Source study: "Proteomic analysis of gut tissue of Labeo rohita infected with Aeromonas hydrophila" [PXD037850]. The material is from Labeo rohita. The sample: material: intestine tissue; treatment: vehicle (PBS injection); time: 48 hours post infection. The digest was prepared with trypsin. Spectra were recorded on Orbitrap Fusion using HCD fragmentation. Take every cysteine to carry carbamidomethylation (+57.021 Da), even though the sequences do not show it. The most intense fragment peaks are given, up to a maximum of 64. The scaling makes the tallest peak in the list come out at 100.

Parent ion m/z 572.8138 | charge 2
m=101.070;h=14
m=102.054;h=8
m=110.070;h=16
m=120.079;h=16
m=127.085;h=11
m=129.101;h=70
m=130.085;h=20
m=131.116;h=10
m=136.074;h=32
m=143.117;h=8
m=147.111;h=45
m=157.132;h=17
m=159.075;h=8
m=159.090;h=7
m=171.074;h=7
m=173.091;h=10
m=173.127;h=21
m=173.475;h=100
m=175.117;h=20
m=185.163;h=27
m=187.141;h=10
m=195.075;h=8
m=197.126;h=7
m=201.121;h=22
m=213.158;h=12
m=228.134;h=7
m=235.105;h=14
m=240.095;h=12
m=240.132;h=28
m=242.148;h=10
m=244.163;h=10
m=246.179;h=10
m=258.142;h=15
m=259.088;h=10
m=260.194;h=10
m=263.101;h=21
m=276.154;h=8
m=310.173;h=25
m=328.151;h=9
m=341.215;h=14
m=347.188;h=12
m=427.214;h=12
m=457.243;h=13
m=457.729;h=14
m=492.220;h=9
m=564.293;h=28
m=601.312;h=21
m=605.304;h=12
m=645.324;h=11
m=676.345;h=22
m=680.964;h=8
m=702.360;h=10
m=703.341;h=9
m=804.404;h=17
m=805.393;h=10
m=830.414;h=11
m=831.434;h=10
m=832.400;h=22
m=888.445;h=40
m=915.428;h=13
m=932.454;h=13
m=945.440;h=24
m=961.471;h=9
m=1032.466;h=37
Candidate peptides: {"VLQQALSEEK": 0.99}
Chemical formula: C49H85N13O18
Error: -0.4 ppm
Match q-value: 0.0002
Protein match: Active breakpoint cluster region-related isoform X1 (ROHU_023317, A0A498MMF4)
Protein's organism: Labeo rohita
Observed mass: 1143.613 Da
Stretches of unproven order: V1-L2, S7-E8
Marked peaks: 101.070 is imm Q; 102.054 is imm E; 129.101 is y1-H2O; 130.085 is y1-NH3; 147.111 is y1; 185.163 is a2; 213.158 is b2; 258.142 is y2-H2O; 276.154 is y2; 341.215 is b3; 457.729 is y8-H2O^2; 492.220 is y4; 564.293 is prec-NH3^2; 605.304 is y5; 676.345 is y6; 804.404 is y7; 915.428 is y8-NH3; 932.454 is y8